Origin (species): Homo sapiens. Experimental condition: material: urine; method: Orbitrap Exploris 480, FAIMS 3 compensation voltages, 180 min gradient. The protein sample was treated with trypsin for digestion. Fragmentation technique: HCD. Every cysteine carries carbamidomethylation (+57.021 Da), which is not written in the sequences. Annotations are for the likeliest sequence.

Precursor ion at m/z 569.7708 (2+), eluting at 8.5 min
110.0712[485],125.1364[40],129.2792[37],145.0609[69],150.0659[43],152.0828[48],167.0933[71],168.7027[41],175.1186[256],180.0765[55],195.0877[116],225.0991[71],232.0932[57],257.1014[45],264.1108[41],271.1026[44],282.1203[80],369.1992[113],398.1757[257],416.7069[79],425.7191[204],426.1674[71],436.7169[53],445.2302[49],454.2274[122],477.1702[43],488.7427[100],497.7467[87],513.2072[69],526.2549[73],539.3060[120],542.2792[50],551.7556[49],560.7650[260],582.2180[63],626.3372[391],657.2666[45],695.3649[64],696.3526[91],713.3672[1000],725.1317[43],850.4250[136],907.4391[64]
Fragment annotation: y1 = 175.12 | y3 = 369.20 | y5 = 539.31 | y6 = 626.34 | y7 = 713.37 | y8 = 850.43 | y8(2+) = 425.72 | y9 = 907.44 | y9(2+) = 454.23 | y10(2+) = 497.75 | y11(2+) = 526.25 | b2 = 145.06 | b3 = 232.09 | b5 = 426.17 | b6 = 513.21 | b6(2+) = 257.10 | b8 = 657.27 | y7-H2O = 695.36 | y7-NH3 = 696.35 | y8-H2O(2+) = 416.71 | y9-H2O(2+) = 445.23 | y10-H2O(2+) = 488.74 | b4-H2O = 271.10 | b7-H2O = 582.22 | a5 = 398.18 | prec-H2O(2+) = 560.77 | int GH-CO = 167.09 | int GH = 195.09 | int HS = 225.10 | int SGH-H2O = 264.11 | int SGH = 282.12 | Imm-H = 110.07
Best hit: SGSGHSSGLGHR, probability 99%
Modifications: none
Chemical formula: C44H71N19O17
Bonds covered: 10 of 11
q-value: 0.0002
Protein match: Hornerin (HRNR, Q86YZ3)
Species: Homo sapiens
Neutral mass: 1137.527 Da
Order not shown by the fragments: G10-H11